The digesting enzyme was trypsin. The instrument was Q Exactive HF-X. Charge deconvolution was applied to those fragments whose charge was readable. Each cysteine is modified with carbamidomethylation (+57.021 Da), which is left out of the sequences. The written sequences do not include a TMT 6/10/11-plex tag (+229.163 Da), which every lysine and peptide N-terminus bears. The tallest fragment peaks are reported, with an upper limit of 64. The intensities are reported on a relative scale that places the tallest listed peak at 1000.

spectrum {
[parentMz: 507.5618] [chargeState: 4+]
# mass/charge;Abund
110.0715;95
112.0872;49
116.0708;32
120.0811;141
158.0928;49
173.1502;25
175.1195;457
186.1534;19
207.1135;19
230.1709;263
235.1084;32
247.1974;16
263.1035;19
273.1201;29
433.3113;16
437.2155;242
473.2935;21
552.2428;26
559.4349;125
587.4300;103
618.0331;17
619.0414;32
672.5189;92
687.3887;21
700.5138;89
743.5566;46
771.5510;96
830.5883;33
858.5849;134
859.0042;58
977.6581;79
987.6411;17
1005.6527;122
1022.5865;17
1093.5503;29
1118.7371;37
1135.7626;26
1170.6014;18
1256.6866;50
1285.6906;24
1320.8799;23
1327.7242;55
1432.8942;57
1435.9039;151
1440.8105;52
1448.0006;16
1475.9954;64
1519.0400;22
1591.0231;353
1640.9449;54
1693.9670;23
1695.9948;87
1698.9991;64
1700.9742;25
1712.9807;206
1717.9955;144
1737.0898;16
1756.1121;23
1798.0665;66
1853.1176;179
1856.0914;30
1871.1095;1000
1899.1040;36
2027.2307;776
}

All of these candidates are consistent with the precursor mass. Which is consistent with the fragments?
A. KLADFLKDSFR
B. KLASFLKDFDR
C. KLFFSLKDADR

KLASFLKDFDR (B).

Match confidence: confident, 99%
Explained peaks: [(175.1195, "y1"), (437.2155, "y3"), (552.2428, "y4"), (1022.5865, "y6"), (1256.6866, "y8"), (1327.7242, "y9"), (1440.8105, "y10"), (587.4300, "b1"), (700.5138, "b2"), (771.5510, "b3"), (858.5849, "b4"), (1005.6527, "b5"), (1118.7371, "b6"), (1475.9954, "b7"), (1591.0231, "b8"), (1853.1176, "b10"), (158.0928, "y1-17"), (273.1201, "y2-17"), (987.6411, "b5-18"), (559.4349, "a1"), (672.5189, "a2"), (743.5566, "a3"), (830.5883, "a4"), (977.6581, "a5"), (1448.0006, "a7"), (2027.2307, "parent"), (207.1135, "SF-28 internal"), (235.1084, "SF internal"), (263.1035, "DF internal"), (473.2935, "KD internal"), (112.0872, "imm. R-17"), (120.0811, "imm. F"), (230.1709, "intact tag")]